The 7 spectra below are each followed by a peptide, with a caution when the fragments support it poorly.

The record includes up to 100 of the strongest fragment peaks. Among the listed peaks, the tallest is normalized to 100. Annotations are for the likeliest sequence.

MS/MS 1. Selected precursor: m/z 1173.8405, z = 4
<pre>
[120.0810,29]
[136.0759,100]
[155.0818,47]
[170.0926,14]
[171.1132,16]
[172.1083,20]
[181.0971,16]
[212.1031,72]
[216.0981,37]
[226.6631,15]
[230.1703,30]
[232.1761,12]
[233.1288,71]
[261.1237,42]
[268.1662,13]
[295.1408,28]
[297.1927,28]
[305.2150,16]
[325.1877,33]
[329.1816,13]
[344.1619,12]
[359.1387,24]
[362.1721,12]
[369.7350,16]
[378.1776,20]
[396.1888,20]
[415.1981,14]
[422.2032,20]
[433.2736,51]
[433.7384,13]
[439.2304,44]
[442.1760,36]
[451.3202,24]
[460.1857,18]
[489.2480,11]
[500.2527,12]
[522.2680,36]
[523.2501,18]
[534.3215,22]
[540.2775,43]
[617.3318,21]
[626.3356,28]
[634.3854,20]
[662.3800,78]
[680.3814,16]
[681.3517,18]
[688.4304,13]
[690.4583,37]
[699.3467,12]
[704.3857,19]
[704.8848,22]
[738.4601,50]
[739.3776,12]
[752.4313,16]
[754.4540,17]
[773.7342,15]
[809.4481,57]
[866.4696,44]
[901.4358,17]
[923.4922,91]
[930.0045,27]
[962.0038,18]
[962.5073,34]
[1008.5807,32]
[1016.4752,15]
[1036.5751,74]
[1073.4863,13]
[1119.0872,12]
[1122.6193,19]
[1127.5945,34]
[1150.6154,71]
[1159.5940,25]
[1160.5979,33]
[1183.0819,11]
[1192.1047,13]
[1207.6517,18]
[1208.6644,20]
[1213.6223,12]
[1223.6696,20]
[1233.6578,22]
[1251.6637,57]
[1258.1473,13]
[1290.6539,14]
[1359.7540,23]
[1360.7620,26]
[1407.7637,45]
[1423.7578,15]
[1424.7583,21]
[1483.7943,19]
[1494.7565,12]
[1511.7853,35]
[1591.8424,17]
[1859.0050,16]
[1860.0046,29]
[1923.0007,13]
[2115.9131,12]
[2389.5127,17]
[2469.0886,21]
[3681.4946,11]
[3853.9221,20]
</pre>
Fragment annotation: 451.3202 is y1 +K[TMTpro], 738.4601 is y3 +MR, 369.7350 is y3++, 1407.7637 is y10, 704.3857 is y10++, 1923.0007 is y15, 962.0038 is y15++, 433.2736 is b1 +[TMTpro]-Q, 534.3215 is b2 +T, 662.3800 is b3 +Q, 809.4481 is b4 +F, 866.4696 is b5 +G, 923.4922 is b6 +G, 1036.5751 is b7 +L, 1150.6154 is b8 +N, 1251.6637 is b9 +T, 1511.7853 is b11 +PY, 1591.8424 is y12-CH4SO, 1859.0050 is y15-CH4SO, 930.0045 is y15-CH4SO++, 1183.0819 is y20-NH3++, 1233.6578 is b9-H2O, 1494.7565 is b11-NH3, 634.3854 is a3, 1008.5807 is a7, 1122.6193 is a8, 1223.6696 is a9, 1483.7943 is a11, 212.1031 is int PGG, 216.0981 is int GTG, 268.1662 is int PGL, 325.1877 is int PGGL, 329.1816 is int LNT, 344.1619 is int TPY-H2O, 359.1387 is int PGGM[Oxidation], 362.1721 is int TPY, 415.1981 is int PYPG, 439.2304 is int PGGLN, 460.1857 is int PGGM[Oxidation]T, 540.2775 is int PGGLNT, 120.0810 is Imm-F, 136.0759 is Imm-Y, 305.2150 is cleaved tag, 704.8848 is y10++ isotope, 962.5073 is y15++ isotope, 1860.0046 is y15-CH4SO isotope
Candidates, best first:
#1 [TMTpro]-QTQFGGLNTPYPGGLNTPYPGGM[Oxidation]TPGLM[Oxidation]TPGTGELDMRK[TMTpro] | 90%
Calculated monoisotopic mass: 4691.3319 Da | Error: +0.2 ppm | Matched intensity: 58%

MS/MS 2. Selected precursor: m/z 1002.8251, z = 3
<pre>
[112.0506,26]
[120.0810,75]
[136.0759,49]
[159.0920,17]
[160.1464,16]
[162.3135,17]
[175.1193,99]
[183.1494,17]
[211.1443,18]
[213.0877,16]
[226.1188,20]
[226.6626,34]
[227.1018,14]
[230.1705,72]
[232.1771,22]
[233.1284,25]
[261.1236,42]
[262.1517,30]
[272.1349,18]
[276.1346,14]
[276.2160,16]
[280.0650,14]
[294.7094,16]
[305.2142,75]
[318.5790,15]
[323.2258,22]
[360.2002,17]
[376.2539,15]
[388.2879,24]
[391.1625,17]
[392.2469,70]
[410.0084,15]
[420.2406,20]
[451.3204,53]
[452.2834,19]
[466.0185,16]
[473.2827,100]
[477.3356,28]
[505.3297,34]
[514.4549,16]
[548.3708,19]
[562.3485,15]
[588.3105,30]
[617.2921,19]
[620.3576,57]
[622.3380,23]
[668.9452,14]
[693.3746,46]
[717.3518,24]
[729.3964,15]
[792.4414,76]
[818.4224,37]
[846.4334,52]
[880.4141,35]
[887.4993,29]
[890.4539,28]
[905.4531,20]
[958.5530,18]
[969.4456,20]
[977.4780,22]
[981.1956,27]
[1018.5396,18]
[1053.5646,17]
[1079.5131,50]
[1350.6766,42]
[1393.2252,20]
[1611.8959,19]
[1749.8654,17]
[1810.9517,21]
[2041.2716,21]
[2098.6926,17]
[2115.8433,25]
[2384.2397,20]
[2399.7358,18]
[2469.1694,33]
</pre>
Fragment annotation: 175.1193 is y1 +R, 262.1517 is y2 +S, 846.4334 is y8, 977.4780 is y9 +M, 1350.6766 is y12 +PYL, 420.2406 is b1 +[TMTpro]-D, 622.3380 is b3 +TT, 693.3746 is b4 +A, 792.4414 is b5 +V, 969.4456 is y17-NH3++, 2469.1694 is y22-NH3, 392.2469 is a1, 391.1625 is int FQD, 120.0810 is Imm-F, 136.0759 is Imm-Y, 305.2142 is cleaved tag
Candidates, best first:
#1 [TMTpro]-DTTAVPYVFQDDPYLMPASSLESR | 90%
Calculated monoisotopic mass: 3005.4653 Da | Error: -3.9 ppm | Matched intensity: 34%

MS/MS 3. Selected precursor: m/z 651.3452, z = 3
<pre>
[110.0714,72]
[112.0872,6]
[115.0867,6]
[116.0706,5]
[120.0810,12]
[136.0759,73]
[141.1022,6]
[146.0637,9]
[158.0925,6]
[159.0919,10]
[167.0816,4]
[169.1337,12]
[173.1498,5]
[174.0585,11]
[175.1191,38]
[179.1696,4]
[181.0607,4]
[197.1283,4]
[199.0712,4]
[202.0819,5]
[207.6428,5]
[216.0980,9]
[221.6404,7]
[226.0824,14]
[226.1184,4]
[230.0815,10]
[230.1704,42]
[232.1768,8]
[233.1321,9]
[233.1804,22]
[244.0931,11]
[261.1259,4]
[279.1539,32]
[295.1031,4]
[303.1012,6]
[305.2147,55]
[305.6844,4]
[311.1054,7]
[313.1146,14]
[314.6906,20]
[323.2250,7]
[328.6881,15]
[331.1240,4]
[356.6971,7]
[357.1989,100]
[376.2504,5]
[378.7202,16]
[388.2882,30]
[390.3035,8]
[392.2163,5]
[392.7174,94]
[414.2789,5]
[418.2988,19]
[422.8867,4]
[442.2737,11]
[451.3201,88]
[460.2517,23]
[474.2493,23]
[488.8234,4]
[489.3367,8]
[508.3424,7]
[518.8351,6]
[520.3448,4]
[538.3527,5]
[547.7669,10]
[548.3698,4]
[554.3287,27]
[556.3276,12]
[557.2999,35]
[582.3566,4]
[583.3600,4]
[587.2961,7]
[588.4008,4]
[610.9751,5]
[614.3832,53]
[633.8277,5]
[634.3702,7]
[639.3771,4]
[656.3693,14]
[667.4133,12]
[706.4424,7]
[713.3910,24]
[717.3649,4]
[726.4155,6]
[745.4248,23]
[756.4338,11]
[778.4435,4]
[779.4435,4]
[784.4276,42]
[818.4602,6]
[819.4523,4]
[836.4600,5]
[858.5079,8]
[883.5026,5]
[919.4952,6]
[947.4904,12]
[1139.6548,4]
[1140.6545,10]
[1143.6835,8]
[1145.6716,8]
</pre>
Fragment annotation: 451.3201 is y1 +K[TMTpro], 614.3832 is y2 +Y, 745.4248 is y3 +M, 858.5079 is y4 +L, 442.2737 is b1 +[TMTpro]-H, 221.6404 is b1++, 557.2999 is b2 +D, 279.1539 is b2++, 656.3693 is b3 +V, 328.6881 is b3++, 713.3910 is b4 +G, 357.1989 is b4++, 784.4276 is b5 +A, 392.7174 is b5++, 947.4904 is b6 +Y, 474.2493 is b6++, 547.7669 is b7++ +M[Oxidation], 414.2789 is a1, 756.4338 is a5, 919.4952 is a6, 233.1321 is int M[Oxidation]L-CO, 261.1259 is int M[Oxidation]L, 311.1054 is int YM[Oxidation], 110.0714 is Imm-H, 136.0759 is Imm-Y, 305.2147 is cleaved tag
Candidates, best first:
#1 [TMTpro]-HDVGAYM[Oxidation]LMYK[TMTpro] | 99%
Calculated monoisotopic mass: 1951.0193 Da | Error: -2.8 ppm | Matched intensity: 56%

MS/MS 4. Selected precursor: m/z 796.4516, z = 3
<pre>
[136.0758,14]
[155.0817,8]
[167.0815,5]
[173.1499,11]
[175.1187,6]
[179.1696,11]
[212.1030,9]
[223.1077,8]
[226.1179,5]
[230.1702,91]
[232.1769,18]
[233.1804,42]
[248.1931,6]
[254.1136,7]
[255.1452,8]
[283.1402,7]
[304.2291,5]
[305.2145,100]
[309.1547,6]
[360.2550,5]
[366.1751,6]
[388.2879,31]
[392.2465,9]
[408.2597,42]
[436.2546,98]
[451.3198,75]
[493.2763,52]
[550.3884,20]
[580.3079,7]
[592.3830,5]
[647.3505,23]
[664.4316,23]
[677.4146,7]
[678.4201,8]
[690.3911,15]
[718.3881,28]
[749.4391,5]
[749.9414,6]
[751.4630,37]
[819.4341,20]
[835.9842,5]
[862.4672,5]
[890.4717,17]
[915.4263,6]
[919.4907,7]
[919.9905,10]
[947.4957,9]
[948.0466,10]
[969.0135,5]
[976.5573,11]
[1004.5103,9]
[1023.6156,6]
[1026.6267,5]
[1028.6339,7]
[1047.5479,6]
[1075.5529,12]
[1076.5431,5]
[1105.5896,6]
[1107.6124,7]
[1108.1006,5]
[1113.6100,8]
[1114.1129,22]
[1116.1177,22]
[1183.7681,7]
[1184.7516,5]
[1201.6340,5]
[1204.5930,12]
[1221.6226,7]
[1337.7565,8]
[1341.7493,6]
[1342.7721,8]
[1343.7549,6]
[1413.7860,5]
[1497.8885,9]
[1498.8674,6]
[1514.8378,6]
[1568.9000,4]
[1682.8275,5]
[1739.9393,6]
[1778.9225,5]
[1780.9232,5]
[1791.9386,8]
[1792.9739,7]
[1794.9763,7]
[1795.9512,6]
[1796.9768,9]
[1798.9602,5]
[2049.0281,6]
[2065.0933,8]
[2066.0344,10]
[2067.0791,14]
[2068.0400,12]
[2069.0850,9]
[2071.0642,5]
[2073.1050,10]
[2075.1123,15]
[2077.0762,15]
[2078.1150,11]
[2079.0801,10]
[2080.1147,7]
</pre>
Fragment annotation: 451.3198 is y1 +K[TMTpro], 550.3884 is y2 +V, 664.4316 is y3 +N, 751.4630 is y4 +S, 1183.7681 is y5 +K[TMTpro], 592.3830 is y5++, 1497.8885 is y9, 948.0466 is y14++, 976.5573 is y15++ +G, 436.2546 is b1 +[TMTpro]-M, 493.2763 is b2 +G, 647.3505 is b4 +PG, 718.3881 is b5 +A, 819.4341 is b6 +T, 890.4717 is b7 +A, 947.4957 is b8 +G, 1004.5103 is b9 +G, 1075.5529 is b10 +A, 1204.5930 is b11 +E, 862.4672 is b13++ +K[TMTpro]S, 919.4907 is b14++ +N, 408.2597 is a1, 690.3911 is a5, 212.1030 is int GPG, 226.1179 is int PGA, 283.1402 is int GPGA, 305.2145 is cleaved tag, 919.9905 is b14++ isotope
Candidates, best first:
#1 [TMTpro]-MGPGATAGGAEK[TMTpro]SNVK[TMTpro] | 99%
Calculated monoisotopic mass: 2386.3460 Da | Error: -5.5 ppm | Matched intensity: 49%

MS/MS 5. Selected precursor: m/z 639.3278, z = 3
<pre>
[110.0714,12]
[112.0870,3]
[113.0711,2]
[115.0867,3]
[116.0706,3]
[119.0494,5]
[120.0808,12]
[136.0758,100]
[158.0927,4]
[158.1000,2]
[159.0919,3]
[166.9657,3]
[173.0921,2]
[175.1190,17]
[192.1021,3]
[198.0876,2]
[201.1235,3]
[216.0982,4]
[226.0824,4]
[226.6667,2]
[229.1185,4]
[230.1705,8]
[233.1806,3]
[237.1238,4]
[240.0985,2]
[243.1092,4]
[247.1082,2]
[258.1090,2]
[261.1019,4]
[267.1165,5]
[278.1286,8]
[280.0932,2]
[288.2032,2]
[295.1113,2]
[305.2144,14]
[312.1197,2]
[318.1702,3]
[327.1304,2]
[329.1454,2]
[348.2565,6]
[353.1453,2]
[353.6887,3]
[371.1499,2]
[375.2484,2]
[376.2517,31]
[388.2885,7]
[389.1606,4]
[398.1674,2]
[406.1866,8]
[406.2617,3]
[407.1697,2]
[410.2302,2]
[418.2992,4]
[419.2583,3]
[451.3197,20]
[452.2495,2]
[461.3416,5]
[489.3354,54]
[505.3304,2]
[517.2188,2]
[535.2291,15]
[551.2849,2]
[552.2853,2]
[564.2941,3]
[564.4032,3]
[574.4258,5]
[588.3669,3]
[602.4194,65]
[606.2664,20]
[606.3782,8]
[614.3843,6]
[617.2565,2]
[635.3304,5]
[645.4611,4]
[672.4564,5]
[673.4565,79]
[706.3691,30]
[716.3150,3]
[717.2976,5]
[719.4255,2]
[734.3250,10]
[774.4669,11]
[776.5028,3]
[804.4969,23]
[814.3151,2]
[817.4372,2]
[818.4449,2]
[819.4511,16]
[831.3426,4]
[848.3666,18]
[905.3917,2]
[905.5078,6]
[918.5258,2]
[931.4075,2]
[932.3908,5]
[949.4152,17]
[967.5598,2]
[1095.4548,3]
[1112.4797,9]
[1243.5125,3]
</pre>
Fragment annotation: 175.1190 is y1 +R, 278.1286 is y2 +C, 406.1866 is y3 +Q, 535.2291 is y4 +E, 606.2664 is y5 +A, 734.3250 is y6 +Q, 848.3666 is y7 +N, 949.4152 is y8 +T, 1112.4797 is y9 +Y, 1243.5125 is y10 +M, 376.2517 is b1 +[TMTpro]-A, 489.3354 is b2 +L, 602.4194 is b3 +L, 673.4565 is b4 +A, 804.4969 is b5 +M, 967.5598 is b6 +Y, 158.0927 is y1-NH3, 261.1019 is y2-NH3, 389.1606 is y3-NH3, 517.2188 is y4-H2O, 716.3150 is y6-H2O, 717.2976 is y6-NH3, 831.3426 is y7-NH3, 931.4075 is y8-H2O, 932.3908 is y8-NH3, 1095.4548 is y9-NH3, 348.2565 is a1, 461.3416 is a2, 574.4258 is a3, 645.4611 is a4, 776.5028 is a5, 198.0876 is int TN-H2O, 216.0982 is int TN, 240.0985 is int EQ-H2O, 243.1092 is int NQ, 258.1090 is int EQ, 267.1165 is int MY-CO, 295.1113 is int MY, 329.1454 is int QAE, 112.0870 is Imm-R-NH3, 136.0758 is Imm-Y, 305.2144 is cleaved tag
Candidates, best first:
#1 [TMTpro]-ALLAMYTNQAEQCR | 99%
Calculated monoisotopic mass: 1914.9616 Da | Error: -0.0 ppm | Matched intensity: 69%

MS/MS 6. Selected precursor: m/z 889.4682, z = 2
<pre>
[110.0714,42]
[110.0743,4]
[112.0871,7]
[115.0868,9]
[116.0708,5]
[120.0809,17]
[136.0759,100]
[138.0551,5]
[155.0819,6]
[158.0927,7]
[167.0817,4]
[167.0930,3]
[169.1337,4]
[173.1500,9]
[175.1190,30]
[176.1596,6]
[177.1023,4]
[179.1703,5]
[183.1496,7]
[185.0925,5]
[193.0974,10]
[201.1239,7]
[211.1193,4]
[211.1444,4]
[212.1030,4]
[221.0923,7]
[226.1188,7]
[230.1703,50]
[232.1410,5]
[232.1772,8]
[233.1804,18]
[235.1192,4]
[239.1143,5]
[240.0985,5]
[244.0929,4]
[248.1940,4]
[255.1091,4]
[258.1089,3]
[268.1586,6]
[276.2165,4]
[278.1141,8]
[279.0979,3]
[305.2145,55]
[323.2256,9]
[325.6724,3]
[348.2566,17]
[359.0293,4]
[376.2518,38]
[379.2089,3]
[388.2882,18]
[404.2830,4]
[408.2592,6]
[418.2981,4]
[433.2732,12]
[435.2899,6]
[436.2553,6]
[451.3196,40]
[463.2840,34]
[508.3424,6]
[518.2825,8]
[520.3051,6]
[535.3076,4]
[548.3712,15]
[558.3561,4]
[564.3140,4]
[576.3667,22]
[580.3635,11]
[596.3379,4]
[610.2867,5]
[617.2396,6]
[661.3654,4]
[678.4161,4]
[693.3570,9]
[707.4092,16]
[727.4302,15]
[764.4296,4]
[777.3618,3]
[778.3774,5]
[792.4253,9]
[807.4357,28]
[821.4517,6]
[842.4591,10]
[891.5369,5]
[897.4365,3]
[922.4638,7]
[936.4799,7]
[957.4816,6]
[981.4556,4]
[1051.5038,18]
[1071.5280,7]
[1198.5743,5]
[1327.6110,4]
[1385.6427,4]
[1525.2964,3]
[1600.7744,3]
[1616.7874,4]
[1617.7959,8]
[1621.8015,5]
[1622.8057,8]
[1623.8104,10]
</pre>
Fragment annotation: 451.3196 is y1 +K[TMTpro], 580.3635 is y2 +E, 727.4302 is y3 +F, 842.4591 is y4 +D, 957.4816 is y5 +D, 1071.5280 is y6 +N, 376.2518 is b1 +[TMTpro]-A, 463.2840 is b2 +S, 576.3667 is b3 +L, 707.4092 is b4 +M, 821.4517 is b5 +N, 936.4799 is b6 +D, 1051.5038 is b7 +D, 1198.5743 is b8 +F, 1327.6110 is b9 +E, 558.3561 is b3-H2O, 348.2566 is a1, 435.2899 is a2, 548.3712 is a3, 120.0809 is Imm-F, 305.2145 is cleaved tag
Candidates, best first:
#1 [TMTpro]-ASLMNDDFEK[TMTpro] | 99%
Calculated monoisotopic mass: 1776.9213 Da | Error: +0.3 ppm | Matched intensity: 34%

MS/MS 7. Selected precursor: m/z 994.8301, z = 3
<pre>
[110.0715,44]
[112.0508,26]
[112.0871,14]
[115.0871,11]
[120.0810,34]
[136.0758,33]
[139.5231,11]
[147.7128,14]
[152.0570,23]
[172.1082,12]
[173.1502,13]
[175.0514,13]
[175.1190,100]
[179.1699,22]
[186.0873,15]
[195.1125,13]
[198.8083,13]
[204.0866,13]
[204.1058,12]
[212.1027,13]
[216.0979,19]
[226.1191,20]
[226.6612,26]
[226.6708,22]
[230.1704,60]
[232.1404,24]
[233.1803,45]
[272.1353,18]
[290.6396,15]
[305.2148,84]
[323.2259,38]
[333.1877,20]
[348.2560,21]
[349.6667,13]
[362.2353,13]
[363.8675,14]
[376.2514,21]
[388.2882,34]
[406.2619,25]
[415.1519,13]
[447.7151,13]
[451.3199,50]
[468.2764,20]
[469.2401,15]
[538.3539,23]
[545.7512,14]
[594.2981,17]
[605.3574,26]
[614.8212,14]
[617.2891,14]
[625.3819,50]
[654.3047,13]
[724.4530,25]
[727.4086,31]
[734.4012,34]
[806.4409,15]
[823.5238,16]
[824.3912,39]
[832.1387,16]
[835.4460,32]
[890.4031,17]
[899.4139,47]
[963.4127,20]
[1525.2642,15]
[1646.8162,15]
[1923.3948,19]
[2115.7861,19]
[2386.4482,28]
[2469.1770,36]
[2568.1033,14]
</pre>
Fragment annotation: 451.3199 is y1 +K[TMTpro], 538.3539 is y2 +S, 625.3819 is y3 +S, 724.4530 is y4 +V, 823.5238 is y5 +V, 406.2619 is b1 +[TMTpro]-T, 605.3574 is b3 +AQ, 734.4012 is b4 +E, 835.4460 is b5 +T, 305.2148 is cleaved tag
Candidates, best first:
#1 [TMTpro]-TAQETSTM[Oxidation]TMNVSQVDDVVSSK[TMTpro] | 60%
#2 [TMTpro]-TAQETSTMTM[Oxidation]NVSQVDDVVSSK[TMTpro] | 30%

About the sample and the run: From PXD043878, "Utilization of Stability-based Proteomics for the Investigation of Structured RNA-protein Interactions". Derived from Homo sapiens. Sample details: strain: LNCaP; material: nuclear lysate. The proteins underwent trypsin digestion. For these measurements the instrument was Orbitrap Exploris 480 and fragmentation was done by HCD.